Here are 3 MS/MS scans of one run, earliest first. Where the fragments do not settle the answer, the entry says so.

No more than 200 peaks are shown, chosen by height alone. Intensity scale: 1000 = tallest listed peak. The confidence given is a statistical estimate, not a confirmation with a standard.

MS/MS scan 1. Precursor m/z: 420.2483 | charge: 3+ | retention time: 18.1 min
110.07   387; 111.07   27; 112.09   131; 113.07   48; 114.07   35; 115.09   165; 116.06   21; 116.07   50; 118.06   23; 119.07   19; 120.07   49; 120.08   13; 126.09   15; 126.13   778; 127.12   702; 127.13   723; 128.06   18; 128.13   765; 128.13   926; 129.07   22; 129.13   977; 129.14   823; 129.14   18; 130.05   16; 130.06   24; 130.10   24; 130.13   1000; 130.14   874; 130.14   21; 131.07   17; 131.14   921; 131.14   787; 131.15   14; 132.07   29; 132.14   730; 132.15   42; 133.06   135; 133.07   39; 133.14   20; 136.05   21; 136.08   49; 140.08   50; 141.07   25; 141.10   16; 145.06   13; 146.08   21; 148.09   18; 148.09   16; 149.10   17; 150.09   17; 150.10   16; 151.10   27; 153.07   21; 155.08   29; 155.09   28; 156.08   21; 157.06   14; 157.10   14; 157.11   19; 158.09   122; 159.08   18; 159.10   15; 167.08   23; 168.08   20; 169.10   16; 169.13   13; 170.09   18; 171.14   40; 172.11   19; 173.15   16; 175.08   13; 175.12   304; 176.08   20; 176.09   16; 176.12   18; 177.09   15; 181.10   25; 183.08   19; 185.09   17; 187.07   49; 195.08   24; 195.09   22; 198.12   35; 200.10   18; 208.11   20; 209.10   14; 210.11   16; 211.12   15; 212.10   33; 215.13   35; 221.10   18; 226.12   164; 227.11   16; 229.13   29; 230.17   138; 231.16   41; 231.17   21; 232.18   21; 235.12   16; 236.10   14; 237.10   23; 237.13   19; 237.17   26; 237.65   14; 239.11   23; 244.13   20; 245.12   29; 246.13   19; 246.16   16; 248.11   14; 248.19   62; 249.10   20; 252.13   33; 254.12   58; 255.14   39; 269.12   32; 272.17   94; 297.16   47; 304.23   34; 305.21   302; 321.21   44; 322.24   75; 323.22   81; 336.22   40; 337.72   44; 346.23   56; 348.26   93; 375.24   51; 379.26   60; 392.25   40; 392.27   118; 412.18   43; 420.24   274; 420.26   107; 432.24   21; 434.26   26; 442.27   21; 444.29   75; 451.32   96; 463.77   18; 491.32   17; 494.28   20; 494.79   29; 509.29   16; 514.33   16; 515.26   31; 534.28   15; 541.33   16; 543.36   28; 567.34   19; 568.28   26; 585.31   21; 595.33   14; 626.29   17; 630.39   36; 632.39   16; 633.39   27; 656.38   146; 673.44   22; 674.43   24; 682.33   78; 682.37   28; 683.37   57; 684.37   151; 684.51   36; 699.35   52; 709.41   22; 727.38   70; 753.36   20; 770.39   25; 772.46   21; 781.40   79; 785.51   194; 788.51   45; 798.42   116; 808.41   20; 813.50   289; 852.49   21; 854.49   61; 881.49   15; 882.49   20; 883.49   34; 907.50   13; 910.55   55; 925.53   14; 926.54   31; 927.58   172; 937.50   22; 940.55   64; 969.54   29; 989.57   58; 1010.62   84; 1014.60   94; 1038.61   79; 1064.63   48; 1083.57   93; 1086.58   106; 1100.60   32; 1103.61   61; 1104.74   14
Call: (+304.21)-RRGTDPPR
Confidence: long shot
Precursor neutral mass: 1257.723 Da
Peak identities: 112.09 imm. R-NH3, 126.13 tag reporter, 127.12 tag reporter, 127.13 tag reporter, 128.13 tag reporter, 128.13 tag reporter, 129.13 tag reporter, 129.14 tag reporter, 129.14 tag reporter, 130.13 tag reporter, 130.14 tag reporter, 130.14 tag reporter, 131.14 tag reporter, 131.14 tag reporter, 131.15 tag reporter, 132.14 tag reporter, 132.15 tag reporter, 133.14 tag reporter, 157.11 y1-H2O, 158.09 y1-NH3, 159.10 y1-NH3 M+1, 175.12 y1, 176.12 y1 M+1, 231.16 b1^2, 255.14 y2-NH3, 272.17 y2, 305.21 cleaved tag, 337.72 b3^2, 494.28 b6^2, 781.40 y7-NH3, 798.42 y7, 969.54 b6-H2O

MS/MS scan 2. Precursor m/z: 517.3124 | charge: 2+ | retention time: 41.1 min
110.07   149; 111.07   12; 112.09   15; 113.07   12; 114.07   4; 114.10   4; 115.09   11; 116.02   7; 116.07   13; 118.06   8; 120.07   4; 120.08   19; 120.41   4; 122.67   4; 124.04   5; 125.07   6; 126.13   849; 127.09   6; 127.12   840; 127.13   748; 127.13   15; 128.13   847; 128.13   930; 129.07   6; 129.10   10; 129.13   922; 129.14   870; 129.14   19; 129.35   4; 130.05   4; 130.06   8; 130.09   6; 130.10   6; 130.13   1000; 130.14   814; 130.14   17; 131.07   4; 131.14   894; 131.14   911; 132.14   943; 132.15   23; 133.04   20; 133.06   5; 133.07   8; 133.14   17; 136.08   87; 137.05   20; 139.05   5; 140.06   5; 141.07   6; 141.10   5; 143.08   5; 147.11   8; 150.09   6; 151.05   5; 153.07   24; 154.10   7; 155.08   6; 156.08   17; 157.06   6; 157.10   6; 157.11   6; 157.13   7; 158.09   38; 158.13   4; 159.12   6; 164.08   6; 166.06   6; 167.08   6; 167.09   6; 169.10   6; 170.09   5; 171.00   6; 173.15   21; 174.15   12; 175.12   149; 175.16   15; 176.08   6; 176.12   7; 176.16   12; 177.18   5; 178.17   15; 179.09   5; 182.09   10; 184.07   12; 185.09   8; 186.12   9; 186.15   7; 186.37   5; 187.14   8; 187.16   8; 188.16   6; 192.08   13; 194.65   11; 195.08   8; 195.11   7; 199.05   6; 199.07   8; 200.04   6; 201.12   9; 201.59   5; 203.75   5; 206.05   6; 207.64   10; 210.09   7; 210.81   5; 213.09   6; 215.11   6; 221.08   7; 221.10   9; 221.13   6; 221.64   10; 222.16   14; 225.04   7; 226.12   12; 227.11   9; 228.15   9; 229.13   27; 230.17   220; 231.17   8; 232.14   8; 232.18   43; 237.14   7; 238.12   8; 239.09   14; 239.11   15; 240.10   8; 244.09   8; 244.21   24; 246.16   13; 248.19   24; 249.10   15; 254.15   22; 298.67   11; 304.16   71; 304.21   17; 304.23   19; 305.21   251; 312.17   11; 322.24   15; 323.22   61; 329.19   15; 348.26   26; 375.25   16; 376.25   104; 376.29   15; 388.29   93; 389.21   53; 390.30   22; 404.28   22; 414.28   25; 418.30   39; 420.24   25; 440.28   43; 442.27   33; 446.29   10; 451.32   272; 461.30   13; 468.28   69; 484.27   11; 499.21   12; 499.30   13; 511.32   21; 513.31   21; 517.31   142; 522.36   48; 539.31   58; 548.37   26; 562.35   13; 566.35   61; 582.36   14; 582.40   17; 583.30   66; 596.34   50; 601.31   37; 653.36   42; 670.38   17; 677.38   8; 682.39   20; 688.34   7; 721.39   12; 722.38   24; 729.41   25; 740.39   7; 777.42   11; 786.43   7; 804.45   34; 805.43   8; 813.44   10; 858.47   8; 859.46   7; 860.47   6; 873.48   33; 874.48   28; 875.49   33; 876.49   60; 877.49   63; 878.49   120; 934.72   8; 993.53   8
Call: unassigned
Precursor neutral mass: 1032.610 Da

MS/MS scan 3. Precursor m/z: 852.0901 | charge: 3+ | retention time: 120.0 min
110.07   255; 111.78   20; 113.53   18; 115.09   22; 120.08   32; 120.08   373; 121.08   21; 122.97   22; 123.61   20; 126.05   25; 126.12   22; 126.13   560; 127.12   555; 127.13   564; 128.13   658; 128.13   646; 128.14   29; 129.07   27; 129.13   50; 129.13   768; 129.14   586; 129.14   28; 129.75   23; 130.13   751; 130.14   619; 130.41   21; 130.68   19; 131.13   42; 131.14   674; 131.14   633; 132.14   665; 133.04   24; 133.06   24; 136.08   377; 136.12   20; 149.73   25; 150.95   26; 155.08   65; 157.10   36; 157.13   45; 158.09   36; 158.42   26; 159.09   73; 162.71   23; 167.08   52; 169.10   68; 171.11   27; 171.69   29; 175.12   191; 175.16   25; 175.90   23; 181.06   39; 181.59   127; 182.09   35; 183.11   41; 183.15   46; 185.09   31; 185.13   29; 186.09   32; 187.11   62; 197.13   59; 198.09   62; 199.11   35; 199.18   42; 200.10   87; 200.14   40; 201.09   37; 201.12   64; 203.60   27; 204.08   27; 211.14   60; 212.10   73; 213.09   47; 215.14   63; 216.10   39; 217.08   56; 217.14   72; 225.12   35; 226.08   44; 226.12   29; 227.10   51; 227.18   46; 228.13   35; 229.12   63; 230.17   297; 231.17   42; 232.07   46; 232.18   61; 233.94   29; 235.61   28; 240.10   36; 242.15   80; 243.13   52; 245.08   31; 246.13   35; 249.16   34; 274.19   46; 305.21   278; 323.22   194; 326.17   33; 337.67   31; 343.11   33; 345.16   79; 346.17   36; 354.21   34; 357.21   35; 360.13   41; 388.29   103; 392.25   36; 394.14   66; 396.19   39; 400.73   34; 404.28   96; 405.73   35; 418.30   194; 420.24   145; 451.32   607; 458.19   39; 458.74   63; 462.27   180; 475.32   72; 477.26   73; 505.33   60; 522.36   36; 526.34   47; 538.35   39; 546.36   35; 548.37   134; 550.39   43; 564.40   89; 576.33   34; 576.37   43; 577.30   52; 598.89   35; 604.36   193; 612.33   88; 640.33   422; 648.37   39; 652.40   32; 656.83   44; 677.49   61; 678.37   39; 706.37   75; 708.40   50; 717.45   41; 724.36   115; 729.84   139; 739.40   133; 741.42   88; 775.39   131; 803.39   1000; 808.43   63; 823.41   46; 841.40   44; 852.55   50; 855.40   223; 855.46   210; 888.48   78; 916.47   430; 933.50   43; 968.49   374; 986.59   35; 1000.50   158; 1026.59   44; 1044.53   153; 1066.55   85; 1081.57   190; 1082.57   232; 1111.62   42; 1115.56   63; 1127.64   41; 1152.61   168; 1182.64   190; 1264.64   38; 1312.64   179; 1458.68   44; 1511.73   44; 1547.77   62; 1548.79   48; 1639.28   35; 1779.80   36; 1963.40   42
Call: no peptide assigned
Precursor neutral mass: 2553.248 Da

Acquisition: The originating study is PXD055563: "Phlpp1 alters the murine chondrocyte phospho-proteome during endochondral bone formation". In terms of species, the sample is from Mus musculus. Sample conditions: material: chondrocytes; extract: total protein (unenriched); fraction: 08. For digestion, trypsin was used. The instrument used was Orbitrap Fusion Lumos.